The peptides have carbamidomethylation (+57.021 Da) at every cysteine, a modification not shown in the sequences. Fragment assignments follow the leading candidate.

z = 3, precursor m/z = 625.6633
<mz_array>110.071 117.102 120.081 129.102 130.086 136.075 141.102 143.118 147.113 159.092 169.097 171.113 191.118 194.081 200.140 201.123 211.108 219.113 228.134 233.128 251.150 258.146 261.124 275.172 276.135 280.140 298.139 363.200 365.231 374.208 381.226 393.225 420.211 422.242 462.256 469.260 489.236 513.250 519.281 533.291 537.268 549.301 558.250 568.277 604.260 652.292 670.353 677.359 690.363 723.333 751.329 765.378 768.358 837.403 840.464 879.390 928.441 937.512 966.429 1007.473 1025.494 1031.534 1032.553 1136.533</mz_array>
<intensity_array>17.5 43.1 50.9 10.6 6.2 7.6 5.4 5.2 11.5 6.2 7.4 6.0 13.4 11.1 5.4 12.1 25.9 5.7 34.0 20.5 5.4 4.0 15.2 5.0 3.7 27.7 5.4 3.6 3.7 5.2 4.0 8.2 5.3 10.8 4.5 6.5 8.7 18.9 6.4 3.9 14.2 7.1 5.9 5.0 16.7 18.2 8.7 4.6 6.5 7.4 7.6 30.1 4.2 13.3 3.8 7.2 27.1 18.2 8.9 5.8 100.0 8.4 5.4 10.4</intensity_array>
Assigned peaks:
147.113 y1 +K
462.256 y4 +SLD
533.291 y5 +A
670.353 y6 +H
840.464 y8 +AV
937.512 y9 +P
469.260 y9^2
280.140 b3 +AAH
393.225 b4 +L
690.363 b7 +PAE
129.102 y1-H2O
130.086 y1-NH3
258.146 y5-H2O^2
365.231 a4
298.139 int. PAE
110.071 Imm-H
120.081 Imm-F
Candidate sequences:
1) AAHLPAEFTPAVHASLDK, probability 99%
Bonds covered: 9 of 17; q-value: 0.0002; Source protein: Hemoglobin subunit alpha (HBA1, P69905); Residues: 111-128; Species: Homo sapiens

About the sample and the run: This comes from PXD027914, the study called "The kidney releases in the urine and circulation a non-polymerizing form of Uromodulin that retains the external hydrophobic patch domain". The sample comes from Homo sapiens. Experimental condition: material: urine; method: Orbitrap Exploris 480, FAIMS 3 compensation voltages, 180 min gradient. Protein digestion was performed with trypsin. Fragmentation: HCD.